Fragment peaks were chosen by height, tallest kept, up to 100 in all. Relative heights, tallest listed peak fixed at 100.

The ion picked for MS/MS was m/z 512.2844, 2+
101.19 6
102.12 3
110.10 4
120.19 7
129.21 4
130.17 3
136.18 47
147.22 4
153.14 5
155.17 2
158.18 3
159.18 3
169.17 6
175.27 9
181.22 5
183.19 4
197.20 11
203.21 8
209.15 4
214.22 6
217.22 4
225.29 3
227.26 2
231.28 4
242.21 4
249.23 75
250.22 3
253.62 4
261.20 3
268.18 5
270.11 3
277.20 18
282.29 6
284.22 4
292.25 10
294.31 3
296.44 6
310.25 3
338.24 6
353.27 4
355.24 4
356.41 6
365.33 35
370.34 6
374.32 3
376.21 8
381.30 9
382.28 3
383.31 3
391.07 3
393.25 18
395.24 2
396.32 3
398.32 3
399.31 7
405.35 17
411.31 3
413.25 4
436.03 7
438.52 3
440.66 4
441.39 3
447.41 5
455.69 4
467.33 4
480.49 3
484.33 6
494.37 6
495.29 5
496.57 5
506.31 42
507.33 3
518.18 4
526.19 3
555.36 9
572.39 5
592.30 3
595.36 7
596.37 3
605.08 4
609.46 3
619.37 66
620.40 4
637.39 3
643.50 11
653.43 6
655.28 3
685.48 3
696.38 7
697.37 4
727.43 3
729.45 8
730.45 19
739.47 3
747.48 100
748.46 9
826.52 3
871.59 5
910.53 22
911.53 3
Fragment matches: 175.27 [y1], 393.25 [y2], 506.31 [y3], 619.37 [y4], 747.48 [y5], 910.53 [y6], 277.20 [b2], 405.35 [b3], 158.18 [y1-NH3], 376.21 [y2-NH3], 729.45 [y5-H2O], 730.45 [y5-NH3], 249.23 [a2], 136.18 [Imm-Y], 507.33 [y3 13C], 620.40 [y4 13C], 748.46 [y5 13C], 911.53 [y6 13C]
Peptide: LYQLIW(diox)R
P(correct): 90%
Explained intensity: 54%
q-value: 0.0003
Observed mass: 1022.554 Da
Stretches of unproven order: none

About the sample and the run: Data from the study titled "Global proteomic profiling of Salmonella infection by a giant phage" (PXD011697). Recorded for this sample: organism: Salmonella enterica serovar Typhimurium; material: cells; medium: M9CA medium with glucose. Enzyme used for proteolysis: trypsin. Measurements were performed with Orbitrap Fusion Lumos as the instrument. Expect fragment mass errors of up to 0.5 m/z.